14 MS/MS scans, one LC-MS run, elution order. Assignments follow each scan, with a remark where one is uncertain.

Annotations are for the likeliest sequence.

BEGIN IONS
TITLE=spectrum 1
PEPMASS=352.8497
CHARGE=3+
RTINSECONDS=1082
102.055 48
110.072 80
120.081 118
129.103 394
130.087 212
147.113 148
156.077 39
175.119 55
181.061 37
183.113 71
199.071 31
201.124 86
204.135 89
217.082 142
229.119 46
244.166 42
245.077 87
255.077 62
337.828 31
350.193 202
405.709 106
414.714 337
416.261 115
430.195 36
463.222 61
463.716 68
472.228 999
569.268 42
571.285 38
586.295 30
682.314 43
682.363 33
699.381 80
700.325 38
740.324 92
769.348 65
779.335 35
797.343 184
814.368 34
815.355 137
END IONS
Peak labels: imm. E = 102.055; y1-H2O = 129.103; y1-NH3 = 130.087; y1 = 147.113; a2 = 201.124; y2 = 204.135; internal DE-CO = 217.082; b2 = 229.119; internal DE = 245.077; y6++ = 350.193; y7-H2O++ = 405.709; y7++ = 414.714; y4 = 430.195; y8-H2O++ = 463.222; y8-NH3++ = 463.716; y8++ = 472.228; y5-NH3 = 569.268; y5 = 586.295; y6 = 699.381
Top candidate: LDELRD[Dehydrated]EGK [0.65]; LDELRDE[Dehydrated]GK [0.25]
Protein's organism: Homo sapiens; Observed mass: 1055.527 Da

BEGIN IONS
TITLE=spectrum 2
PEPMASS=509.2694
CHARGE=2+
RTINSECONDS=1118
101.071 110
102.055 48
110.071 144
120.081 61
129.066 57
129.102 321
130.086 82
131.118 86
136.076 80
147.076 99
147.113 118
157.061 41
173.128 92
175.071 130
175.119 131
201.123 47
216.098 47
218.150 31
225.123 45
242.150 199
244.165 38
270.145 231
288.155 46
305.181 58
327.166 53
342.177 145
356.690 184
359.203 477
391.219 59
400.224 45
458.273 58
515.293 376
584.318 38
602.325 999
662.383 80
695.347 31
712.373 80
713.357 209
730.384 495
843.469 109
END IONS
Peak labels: imm. Q = 101.071; a2 = 147.076; b2-H2O = 157.061; internal SL-CO = 173.128; b2 = 175.071; y1 = 175.119; internal SL = 201.123; internal QS = 216.098; internal LQ = 242.150; b3-H2O = 270.145; b3 = 288.155; y3-NH3 = 342.177; y7-H2O++ = 356.690; y3 = 359.203; y4 = 458.273; y5 = 515.293; y6-H2O = 584.318; y6 = 602.325; y7-H2O = 712.373; y7-NH3 = 713.357; y7 = 730.384; y8 = 843.469
Top candidate: SSLQSGVPSR [0.99]
PTMs: none; Explained intensity: 75%; Observed mass: 1016.524 Da

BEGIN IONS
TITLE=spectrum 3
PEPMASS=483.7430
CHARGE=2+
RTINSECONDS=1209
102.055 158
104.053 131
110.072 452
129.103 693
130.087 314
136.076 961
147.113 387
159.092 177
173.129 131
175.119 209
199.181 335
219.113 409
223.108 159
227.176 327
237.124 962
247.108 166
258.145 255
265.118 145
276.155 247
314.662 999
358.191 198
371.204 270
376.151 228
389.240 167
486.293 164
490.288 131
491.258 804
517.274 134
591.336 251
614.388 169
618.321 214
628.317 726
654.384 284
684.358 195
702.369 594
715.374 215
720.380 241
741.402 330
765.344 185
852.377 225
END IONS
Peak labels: imm. E = 102.055; y1-H2O = 129.103; y1-NH3 = 130.087; imm. Y = 136.076; y1 = 147.113; a2 = 237.124; b2-H2O = 247.108; y2-H2O = 258.145; b2 = 265.118; y2 = 276.155; b3 = 376.151; y3 = 389.240; y4 = 490.288; y5 = 591.336; y6-H2O = 684.358; y6 = 702.369
Top candidate: TYE[Dehydrated]TTLEK [0.85]
PTMs: dehydration on E3; Explained intensity: 44%; Protein's organism: Homo sapiens; Observed mass: 965.471 Da

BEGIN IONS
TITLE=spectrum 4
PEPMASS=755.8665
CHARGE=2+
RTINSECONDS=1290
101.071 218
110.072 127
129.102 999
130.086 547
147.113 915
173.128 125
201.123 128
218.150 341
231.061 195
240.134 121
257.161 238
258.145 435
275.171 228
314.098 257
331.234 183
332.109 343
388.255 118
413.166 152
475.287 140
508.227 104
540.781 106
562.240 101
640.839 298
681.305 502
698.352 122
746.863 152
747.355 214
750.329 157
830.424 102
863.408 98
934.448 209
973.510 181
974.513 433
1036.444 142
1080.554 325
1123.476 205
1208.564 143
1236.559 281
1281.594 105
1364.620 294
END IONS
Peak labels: imm. Q = 101.071; y1-H2O = 129.102; y1-NH3 = 130.086; y1 = 147.113; y2-H2O = 257.161; y2-NH3 = 258.145; y2 = 275.171; y3 = 388.255; b9++ = 562.240; precursor-H2O++ = 746.863; precursor-NH3++ = 747.355; b9 = 1123.476; a10 = 1208.564; b10 = 1236.559; b11 = 1364.620
Top candidate: EESNVM[Oxidation]RNFLQK [0.20]; TKENEGFTVTAEGK [0.20]
Observed mass: 1509.718 Da

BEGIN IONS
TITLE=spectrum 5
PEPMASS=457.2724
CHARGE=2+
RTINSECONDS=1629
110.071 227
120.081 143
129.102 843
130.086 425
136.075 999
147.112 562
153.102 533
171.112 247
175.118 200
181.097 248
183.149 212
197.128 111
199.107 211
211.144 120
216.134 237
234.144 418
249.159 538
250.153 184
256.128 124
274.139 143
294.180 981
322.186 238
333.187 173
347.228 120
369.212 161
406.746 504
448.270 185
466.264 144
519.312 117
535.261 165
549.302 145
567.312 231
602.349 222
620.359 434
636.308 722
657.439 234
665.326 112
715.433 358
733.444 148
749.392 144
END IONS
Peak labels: y1-H2O = 129.102; y1-NH3 = 130.086; y1 = 147.112; a2 = 171.112; b2-H2O = 181.097; internal PL-CO = 183.149; internal LT[Dehydrated] = 197.128; b2 = 199.107; internal PL = 211.144; y2-H2O = 216.134; y2 = 234.144; internal T[Dehydrated]AT = 256.128; b3-H2O = 294.180; y3 = 347.228; internal LT[Dehydrated]AT = 369.212; y8++ = 406.746; y4 = 448.270; b5 = 466.264; y5 = 519.312; b6-H2O = 549.302; b6 = 567.312; y6 = 602.349; y7 = 715.433
Top candidate: TPLT[Dehydrated]ATLSK [0.60]; T[Dehydrated]PLTATLSK [0.10]
Observed mass: 912.530 Da

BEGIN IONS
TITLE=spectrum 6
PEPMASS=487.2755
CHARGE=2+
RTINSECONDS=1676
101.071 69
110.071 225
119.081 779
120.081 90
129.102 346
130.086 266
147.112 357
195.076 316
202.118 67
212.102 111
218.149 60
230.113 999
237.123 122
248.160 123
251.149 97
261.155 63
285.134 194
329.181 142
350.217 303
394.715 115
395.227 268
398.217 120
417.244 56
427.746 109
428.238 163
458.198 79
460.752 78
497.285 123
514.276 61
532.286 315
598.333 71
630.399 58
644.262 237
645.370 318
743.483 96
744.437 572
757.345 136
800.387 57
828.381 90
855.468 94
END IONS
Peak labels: imm. Q = 101.071; imm. H = 110.071; imm. F = 120.081; y1-H2O = 129.102; y1-NH3 = 130.086; y1 = 147.112; a2 = 202.118; b2-H2O = 212.102; b2 = 230.113; y2 = 248.160; internal LH = 251.149; internal HF = 285.134; b3 = 329.181; internal VLH = 350.217; y3 = 395.227; internal LHF = 398.217; y7-H2O++ = 427.746; y7-NH3++ = 428.238; internal VLHF = 497.285; y4-H2O = 514.276; y4 = 532.286; y5 = 645.370; y6 = 744.437; y7-NH3 = 855.468
Top candidate: TQVLHFTK [0.99]
PTMs: none; Explained intensity: 70%; Observed mass: 972.536 Da

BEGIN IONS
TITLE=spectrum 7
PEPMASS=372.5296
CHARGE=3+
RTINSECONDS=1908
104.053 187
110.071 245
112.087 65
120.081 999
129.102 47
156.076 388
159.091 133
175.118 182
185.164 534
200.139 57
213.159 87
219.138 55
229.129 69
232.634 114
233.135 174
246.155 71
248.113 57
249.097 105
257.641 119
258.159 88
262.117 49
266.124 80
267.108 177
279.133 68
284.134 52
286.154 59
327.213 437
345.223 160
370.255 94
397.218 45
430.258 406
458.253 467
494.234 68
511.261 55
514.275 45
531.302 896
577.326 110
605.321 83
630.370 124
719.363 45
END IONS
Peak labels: imm. M = 104.053; imm. H = 110.071; imm. R-NH3 = 112.087; imm. F = 120.081; y1 = 156.076; internal FN = 262.117; y2-H2O = 266.124; y2-NH3 = 267.108; y2 = 284.134; b3 = 327.213; y3 = 397.218; a4 = 430.258; b4 = 458.253; y4-NH3 = 494.234; y4 = 511.261; a5 = 577.326; b5 = 605.321; b6 = 719.363
Top candidate: RLGMFNIQH [0.99]
PTMs: none; Explained intensity: 54%; Protein's organism: Homo sapiens; Observed mass: 1114.567 Da

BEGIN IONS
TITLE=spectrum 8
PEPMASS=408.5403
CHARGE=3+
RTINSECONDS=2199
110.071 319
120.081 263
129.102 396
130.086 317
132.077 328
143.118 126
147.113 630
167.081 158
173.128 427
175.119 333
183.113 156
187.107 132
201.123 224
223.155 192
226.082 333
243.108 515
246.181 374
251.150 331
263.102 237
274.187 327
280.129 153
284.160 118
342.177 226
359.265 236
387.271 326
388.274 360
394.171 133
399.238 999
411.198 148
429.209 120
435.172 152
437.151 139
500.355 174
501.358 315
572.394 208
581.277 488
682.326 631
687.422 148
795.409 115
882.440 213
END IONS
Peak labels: y1-H2O = 129.102; y1-NH3 = 130.086; y1 = 147.113; b2-NH3 = 226.082; b2 = 243.108; y2 = 246.181; b3 = 342.177; y3 = 359.265; b4-H2O = 411.198; b4 = 429.209; internal C[Cysteinyl]LV = 435.172; internal LTC[Cysteinyl] = 437.151; y4 = 581.277; y5 = 682.326; y6 = 795.409; y7 = 882.440
Top candidate: NQVSLTC[Cysteinyl]LVK [0.90]
PTMs: cysteinylation on C7; Explained intensity: 44%; Observed mass: 1222.599 Da

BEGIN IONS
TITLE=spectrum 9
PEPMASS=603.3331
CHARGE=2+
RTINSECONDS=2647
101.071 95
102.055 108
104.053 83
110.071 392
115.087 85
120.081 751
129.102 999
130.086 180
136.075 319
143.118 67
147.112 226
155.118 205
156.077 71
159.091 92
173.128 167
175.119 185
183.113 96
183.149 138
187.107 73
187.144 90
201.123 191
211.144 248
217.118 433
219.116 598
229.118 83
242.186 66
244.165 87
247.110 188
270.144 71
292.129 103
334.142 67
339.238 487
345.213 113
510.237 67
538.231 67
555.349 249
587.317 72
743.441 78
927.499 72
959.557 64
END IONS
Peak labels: y1-H2O = 102.055; imm. M = 104.053; imm. F = 120.081; b2-CH4SO = 183.113; y2 = 217.118; a2 = 219.116; b2 = 247.110; b3-CH4SO = 270.144; internal SGF = 292.129; b3 = 334.142; internal PLK = 339.238; y3 = 345.213; a5 = 510.237; b5 = 538.231; y5 = 555.349; b6-CH4SO = 587.317; y9 = 959.557
Top candidate: M[Oxidation]VSGFIPLKPT [0.99]
PTMs: oxidation on M1; Explained intensity: 46%; Observed mass: 1204.652 Da

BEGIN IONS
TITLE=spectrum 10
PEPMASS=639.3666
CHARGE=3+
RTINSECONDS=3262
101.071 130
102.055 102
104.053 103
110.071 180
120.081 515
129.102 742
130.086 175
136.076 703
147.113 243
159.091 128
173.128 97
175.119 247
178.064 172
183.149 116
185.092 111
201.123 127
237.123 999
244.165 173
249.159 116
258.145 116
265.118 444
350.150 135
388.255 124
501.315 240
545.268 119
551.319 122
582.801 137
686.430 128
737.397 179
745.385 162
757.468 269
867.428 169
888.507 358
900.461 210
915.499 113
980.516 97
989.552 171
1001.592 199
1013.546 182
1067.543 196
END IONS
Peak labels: imm. M = 104.053; imm. F = 120.081; imm. Y = 136.076; y1 = 175.119; y5 = 501.315; y6 = 686.430; y7 = 757.468; y8 = 888.507; b7 = 915.499; y9 = 1001.592
Top candidate: KLSFYYLIMAK[Carbamidomethyl]GGIVR [0.40]
Observed mass: 1915.078 Da

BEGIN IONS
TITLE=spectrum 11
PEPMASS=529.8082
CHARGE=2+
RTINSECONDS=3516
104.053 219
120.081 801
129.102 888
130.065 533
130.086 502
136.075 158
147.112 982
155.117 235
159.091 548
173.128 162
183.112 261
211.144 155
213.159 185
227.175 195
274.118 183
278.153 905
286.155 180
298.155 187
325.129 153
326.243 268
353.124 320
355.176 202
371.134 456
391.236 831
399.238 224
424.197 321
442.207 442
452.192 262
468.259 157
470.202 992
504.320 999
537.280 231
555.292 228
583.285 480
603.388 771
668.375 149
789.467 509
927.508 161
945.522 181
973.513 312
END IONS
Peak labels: imm. M = 104.053; y1-H2O = 129.102; y1-NH3 = 130.086; y1 = 147.112; a2 = 155.117; imm. W = 159.091; b2 = 183.112; internal VL = 213.159; internal LL = 227.175; internal SW = 274.118; y2 = 278.153; internal WV = 286.155; internal VLL = 326.243; y3 = 391.236; internal WVL = 399.238; internal S[Dehydrated]SWV = 442.207; y4 = 504.320; b5-H2O = 537.280; b5 = 555.292; y5 = 603.388; b6 = 668.375; y6 = 789.467; y8-H2O = 927.508; y8 = 945.522
Top candidate: LS[Dehydrated]SWVLLMK [0.70]; LSS[Dehydrated]WVLLMK [0.20]
Protein's organism: Homo sapiens; Observed mass: 1057.602 Da

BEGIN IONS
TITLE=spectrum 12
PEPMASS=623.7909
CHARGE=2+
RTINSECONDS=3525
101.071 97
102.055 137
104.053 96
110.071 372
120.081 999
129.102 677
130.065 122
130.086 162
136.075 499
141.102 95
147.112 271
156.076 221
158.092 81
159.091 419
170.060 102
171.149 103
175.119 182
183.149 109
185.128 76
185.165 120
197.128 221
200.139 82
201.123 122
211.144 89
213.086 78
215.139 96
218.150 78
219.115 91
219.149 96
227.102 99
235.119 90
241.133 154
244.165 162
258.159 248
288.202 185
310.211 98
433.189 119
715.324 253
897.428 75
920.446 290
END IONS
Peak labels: imm. M = 104.053; imm. H = 110.071; y1 = 156.076; imm. W = 159.091; a2 = 258.159; b3 = 433.189; y6 = 715.324; y8-CH4SO = 897.428
Top candidate: WVM[Oxidation]VPMMSLH [0.30]
Observed mass: 1245.567 Da

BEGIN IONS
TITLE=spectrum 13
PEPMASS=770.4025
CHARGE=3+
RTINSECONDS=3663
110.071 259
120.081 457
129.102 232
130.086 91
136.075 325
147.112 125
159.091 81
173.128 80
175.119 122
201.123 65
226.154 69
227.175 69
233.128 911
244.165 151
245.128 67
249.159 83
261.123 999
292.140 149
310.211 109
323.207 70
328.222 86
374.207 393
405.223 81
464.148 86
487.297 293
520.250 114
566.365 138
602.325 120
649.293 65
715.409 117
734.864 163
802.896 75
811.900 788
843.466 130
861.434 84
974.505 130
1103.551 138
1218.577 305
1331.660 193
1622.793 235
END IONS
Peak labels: imm. H = 110.071; imm. Y = 136.075; internal TV-CO = 173.128; y1 = 175.119; internal TV = 201.123; internal IL = 227.175; a2 = 233.128; b2 = 261.123; internal PGH = 292.140; internal ILT-H2O = 310.211; internal ILT = 328.222; b3 = 374.207; internal PGHL = 405.223; internal PGHLD = 520.250; y5 = 602.325; internal PGHLDE = 649.293; y6 = 715.409; y12++ = 734.864; y14-H2O++ = 802.896; y14++ = 811.900; y7 = 843.466; y15++ = 861.434; y8 = 974.505; y9 = 1103.551; y10 = 1218.577; y11 = 1331.660; y14 = 1622.793
Top candidate: PYILTVPGHLDEMQLDIQAR [0.95]
PTMs: none; Explained intensity: 76%; Observed mass: 2308.186 Da

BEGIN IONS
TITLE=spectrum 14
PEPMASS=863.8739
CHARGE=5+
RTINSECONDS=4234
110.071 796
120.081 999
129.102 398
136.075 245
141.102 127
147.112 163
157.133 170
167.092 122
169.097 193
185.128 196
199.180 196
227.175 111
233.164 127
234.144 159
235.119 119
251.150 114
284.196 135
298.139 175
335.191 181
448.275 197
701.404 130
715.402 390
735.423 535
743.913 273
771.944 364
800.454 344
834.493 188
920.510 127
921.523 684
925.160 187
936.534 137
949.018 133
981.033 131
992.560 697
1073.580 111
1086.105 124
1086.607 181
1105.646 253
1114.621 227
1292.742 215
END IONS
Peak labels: imm. H = 110.071; imm. F = 120.081; y1-H2O = 129.102; internal PA-CO = 141.102; y1 = 147.112; internal LA-CO = 157.133; internal PA = 169.097; internal LA = 185.128; a2 = 199.180; b2 = 227.175; y2 = 234.144; internal HL = 251.150; internal PAE = 298.139; y3 = 335.191; y4 = 448.275; b13++ = 715.402; y7 = 735.423; b14++ = 771.944; y8 = 834.493; b17++ = 920.510; y9 = 921.523; y26+++ = 925.160; b8 = 936.534; y18++ = 981.033; y10 = 992.560; y11 = 1105.646; y21++ = 1114.621; b12 = 1292.742
Top candidate: LLSHC[Carbamidomethyl]LLVTLAAHLPAEFTPAVHASLDK[Carbamidomethyl]FLASVSTVLTSK [0.20]; LLSHC[Carbamidomethyl]LLVTLAAHLPAEFTPAVH[Carbamidomethyl]ASLDKFLASVSTVLTSK [0.15]
Observed mass: 4314.333 Da

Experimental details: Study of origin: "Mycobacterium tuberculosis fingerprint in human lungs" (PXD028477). Species in the dataset: Homo sapiens and Mycobacterium tuberculosis H37Rv. Sample conditions: material: exhaled breath condensate; extract: total protein, trypsin digest. Digested with trypsin. Mass spectrometer: Q Exactive HF-X.